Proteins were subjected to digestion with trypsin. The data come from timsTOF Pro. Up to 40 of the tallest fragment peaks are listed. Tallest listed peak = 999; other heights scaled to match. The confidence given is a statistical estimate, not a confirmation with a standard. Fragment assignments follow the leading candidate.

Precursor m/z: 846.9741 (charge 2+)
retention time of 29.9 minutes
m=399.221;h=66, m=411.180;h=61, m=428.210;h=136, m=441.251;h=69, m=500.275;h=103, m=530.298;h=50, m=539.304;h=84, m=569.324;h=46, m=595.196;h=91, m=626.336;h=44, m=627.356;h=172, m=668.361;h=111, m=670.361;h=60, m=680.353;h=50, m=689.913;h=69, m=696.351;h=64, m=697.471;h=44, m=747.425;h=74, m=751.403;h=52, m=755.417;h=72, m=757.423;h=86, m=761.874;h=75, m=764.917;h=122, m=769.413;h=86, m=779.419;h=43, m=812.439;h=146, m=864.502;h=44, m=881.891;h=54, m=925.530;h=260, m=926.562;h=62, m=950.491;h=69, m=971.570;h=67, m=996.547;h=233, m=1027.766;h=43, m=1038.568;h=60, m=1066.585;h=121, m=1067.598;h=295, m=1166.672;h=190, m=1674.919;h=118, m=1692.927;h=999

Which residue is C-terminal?
K (lysine).

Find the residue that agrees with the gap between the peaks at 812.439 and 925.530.
It works out to 113.091, which fits leucine or isoleucine (L/I) (residue mass 113.084).

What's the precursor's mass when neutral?
It comes to 1691.934 Da, via (m/z − 1.00728) × 2.

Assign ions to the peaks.
* 530.298 = y(4)
* 627.356 = y(5) +P
* 755.417 = y(6) +Q
* 812.439 = y(7) +G
* 925.530 = y(8) +I
* 996.547 = y(9) +A
* 1067.598 = y(10) +A
* 1166.672 = y(11) +V
* 689.913 = y(13)++ +IV
* 747.425 = y(14)++ +D
* 428.210 = b(4)
* 1066.585 = b(11)
* 411.180 = b(4)-NH3
* 680.353 = b(7)-NH3
* 751.403 = b(8)-NH3
* 764.917 = b(15)-H2O++
* 1692.927 = precursor
* 399.221 = int ADIV

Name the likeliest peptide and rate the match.
QADIVVAAIGQPHFVK
Confidence: 99%
Other candidates: none in contention

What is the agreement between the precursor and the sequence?
The calculated m/z equals 846.9752; accordingly, the error equals -1.3 ppm.

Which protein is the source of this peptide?
C-1-tetrahydrofolate synthase, cytoplasmic (PDIGIT_LOCUS15398, A0A9W4UXH0), residues 283 to 298.

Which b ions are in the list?
b4 and b11.

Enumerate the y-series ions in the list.
y4, y5, y6, y7, y8, y9, y10, y11, y13 and y14.